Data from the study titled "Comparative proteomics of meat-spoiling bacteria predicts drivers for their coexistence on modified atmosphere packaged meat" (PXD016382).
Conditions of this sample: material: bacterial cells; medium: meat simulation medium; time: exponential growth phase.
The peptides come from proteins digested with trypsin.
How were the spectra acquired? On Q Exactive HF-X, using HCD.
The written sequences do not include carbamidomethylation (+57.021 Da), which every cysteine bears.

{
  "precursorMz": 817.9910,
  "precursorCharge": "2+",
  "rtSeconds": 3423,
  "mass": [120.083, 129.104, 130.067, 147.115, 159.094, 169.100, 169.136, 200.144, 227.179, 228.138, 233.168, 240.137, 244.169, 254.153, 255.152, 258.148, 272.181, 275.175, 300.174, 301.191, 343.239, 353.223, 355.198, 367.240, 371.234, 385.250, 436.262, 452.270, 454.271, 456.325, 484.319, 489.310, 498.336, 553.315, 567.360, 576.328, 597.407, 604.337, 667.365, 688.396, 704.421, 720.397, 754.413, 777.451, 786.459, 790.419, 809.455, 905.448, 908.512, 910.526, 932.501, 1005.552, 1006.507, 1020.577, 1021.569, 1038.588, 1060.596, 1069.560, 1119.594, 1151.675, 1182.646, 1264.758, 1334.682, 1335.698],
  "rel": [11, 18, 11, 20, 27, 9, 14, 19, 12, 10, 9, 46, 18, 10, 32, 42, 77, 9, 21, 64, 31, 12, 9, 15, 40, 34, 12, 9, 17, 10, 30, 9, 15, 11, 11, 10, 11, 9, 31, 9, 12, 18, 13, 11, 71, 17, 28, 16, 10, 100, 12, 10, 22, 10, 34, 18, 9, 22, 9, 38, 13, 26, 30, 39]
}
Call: VSAILLQPFLTHAPK
Match probability: 0.90
Next best: none close
Modified residues: none; Calculated mass: 1633.9556 Da; Precursor error: +7.3 ppm; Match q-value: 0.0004; Neutral mass: 1633.967 Da; Residues the ladder does not order: V1-A3, P8-L10, H12-A13
Ion assignments:
120.08	imm(F)
129.10	y1-H2O
147.12	y1
169.10	b2-H2O
240.14	b3-H2O
244.17	y2
258.15	b3
343.24	a4
353.22	b4-H2O
371.23	b4
385.25	internal SAIL
452.27	y4
456.33	a5
484.32	b5
553.32	y5
597.41	b6
667.37	internal PFLTHA
910.53	y8
1020.58	y9-H2O
1021.57	y9-NH3
1038.59	y9
1151.68	y10
1264.76	y11